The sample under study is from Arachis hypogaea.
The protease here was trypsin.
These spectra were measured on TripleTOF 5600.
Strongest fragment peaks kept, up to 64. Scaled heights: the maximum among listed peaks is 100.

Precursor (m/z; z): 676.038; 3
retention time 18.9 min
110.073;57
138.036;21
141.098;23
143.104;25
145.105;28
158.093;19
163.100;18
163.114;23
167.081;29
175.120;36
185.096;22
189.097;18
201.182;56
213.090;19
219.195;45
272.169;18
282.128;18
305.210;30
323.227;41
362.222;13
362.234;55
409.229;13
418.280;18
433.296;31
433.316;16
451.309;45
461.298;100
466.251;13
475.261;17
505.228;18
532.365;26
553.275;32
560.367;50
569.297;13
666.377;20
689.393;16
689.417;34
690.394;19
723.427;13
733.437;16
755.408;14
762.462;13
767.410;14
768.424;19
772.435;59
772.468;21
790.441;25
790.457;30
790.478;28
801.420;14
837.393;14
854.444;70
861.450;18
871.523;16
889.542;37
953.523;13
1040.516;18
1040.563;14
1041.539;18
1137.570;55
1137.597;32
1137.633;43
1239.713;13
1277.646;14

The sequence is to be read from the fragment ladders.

Precursor: m/z 676.038; charge: 3+; neutral mass: 2025.092 Da.

Start at 19.018 (water plus a proton) and follow the y series from the C-terminus:
y1 175.120: +156.102 = R
y2 272.169: +97.049 = P
y3 409.229: +137.060 = H
y4 466.251: +57.022 = G
y5 553.275: +87.024 = S
y6 666.377: +113.102 = L/I
y7 767.410: +101.033 = T
y8 854.444: +87.034 = S
y9 953.523: +99.079 = V
y10 1040.563: +87.040 = S
y11 1137.597: +97.034 = P
Taking the last y ion from MH+ leaves 888.50 = a gap, not read here

b series, N-terminal residue first, counted from a proton (1.007):
b1 362.234: +361.227 = G with the terminal +304.21
b2 461.298: +99.064 = V
b3 560.367: +99.069 = V
b4 689.417: +129.050 = E
b5 790.457: +101.040 = T
b6 889.542: +99.085 = V

Matched to (+304.21)-GVVETVPSVSTLSGHPR, 2025.116 Da calc. The ladders do not distinguish L from I.

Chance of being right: 99%
Marked peaks:
110.073,Imm-H
158.093,y1-17
175.120,y1
272.169,y2
305.210,tag ion
362.234,b1
409.229,y3
461.298,b2
466.251,y4
553.275,y5
560.367,b3
569.297,y11^2+
666.377,y6
689.417,b4
762.462,a5
767.410,y7
790.457,b5
854.444,y8
871.523,b6-18
889.542,b6
953.523,y9
1040.563,y10
1137.597,y11